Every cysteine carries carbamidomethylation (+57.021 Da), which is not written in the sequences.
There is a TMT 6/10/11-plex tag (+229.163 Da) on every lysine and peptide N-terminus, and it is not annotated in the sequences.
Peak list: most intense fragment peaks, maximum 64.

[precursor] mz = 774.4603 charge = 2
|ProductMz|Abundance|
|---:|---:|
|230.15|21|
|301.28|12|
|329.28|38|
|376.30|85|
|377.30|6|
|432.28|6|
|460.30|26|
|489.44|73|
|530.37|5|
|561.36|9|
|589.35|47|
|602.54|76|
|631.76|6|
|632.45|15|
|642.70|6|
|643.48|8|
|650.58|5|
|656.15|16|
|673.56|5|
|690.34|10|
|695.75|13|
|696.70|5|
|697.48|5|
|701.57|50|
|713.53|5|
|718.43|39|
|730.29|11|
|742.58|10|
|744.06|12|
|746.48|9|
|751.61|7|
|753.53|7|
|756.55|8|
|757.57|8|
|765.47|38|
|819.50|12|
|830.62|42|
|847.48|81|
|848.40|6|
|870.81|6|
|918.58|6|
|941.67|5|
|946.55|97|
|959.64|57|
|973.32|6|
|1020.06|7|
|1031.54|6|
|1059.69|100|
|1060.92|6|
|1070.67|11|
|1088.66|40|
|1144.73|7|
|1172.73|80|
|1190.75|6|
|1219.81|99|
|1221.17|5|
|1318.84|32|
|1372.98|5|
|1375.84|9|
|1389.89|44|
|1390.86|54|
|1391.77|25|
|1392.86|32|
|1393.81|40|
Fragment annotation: {"b7": 1059.69, "y8": 1219.81, "b6": 946.55, "y1": 376.30, "b5": 847.48, "b8": 1172.73, "y3": 602.54, "y2": 489.44, "y6": 959.64, "y4": 701.57, "b3": 589.35, "y5": 830.62, "y7": 1088.66, "b4": 718.43, "p-H2O²⁺": 765.47, "b1": 329.28, "b2": 460.30, "a1": 301.28, "a5": 819.50, "y7-H2O": 1070.67, "a4": 690.34, "a3": 561.36, "a8": 1144.73, "b5 iso1": 848.40, "a2": 432.28, "y1 iso1": 377.30, "a6": 918.58, "a7": 1031.54, "y6-H2O": 941.67}
Putative peptide: VMEEEVLIK 0.99
Modified residues: only the fixed ones
Chemical formula: C64[13C]8H124N12[15N]2O20S
Mass error: +0.9 ppm
Cleavages seen: 8 of 8
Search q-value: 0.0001
Order not shown by the fragments: none

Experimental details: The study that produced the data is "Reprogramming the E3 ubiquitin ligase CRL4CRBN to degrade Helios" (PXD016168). Species of origin: Homo sapiens. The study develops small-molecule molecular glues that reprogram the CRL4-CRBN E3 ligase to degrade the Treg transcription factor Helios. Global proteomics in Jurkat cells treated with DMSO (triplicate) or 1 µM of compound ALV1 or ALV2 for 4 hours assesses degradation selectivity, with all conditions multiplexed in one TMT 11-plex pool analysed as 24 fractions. The sample: run type: fraction series; strain: Jurkat; material: cells; health: T-cell acute lymphoblastic leukemia cell line; time: 4 hours; tmt channels: vehicle (DMSO) x3, ALV1 1 µM, ALV2 1 µM; fraction: 19. Peptides were produced with trypsin as the protease. Setup: Orbitrap Fusion Lumos, CID. Expect fragment mass errors of up to 0.5 m/z.